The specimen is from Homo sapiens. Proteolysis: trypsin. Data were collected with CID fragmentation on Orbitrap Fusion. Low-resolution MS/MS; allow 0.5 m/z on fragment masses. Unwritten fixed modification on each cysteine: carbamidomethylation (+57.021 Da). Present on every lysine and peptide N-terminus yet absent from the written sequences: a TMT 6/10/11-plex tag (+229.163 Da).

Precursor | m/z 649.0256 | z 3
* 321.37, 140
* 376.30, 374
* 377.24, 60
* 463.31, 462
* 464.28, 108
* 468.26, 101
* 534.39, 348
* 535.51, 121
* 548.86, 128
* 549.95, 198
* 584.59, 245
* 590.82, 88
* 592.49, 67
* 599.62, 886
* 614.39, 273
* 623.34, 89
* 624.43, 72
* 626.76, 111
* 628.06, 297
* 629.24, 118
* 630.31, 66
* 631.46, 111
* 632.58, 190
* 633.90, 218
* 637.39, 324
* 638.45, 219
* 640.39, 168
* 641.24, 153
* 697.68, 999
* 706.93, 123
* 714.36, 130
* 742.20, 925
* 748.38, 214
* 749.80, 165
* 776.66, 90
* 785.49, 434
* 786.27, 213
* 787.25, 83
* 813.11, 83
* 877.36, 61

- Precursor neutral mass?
  By the relation M = (m/z − 1.00728) × 3, M is 1944.055 Da.

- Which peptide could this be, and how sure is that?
  YCLFGNNVTLASK
Posterior probability: 0.99

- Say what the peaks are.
  376.30 y1, 377.24 y1 iso1, 463.31 y2, 464.28 y2 iso1, 534.39 y3, 535.51 y3 iso1, 549.95 b7²⁺, 599.62 b8²⁺, 640.39 y10²⁺, 742.20 b11²⁺, 748.38 y5, 785.49 b12²⁺

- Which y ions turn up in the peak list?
  y1, y2, y3, y5 and y10.

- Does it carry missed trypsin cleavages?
  Count: 0.

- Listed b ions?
  b7, b8, b11 and b12.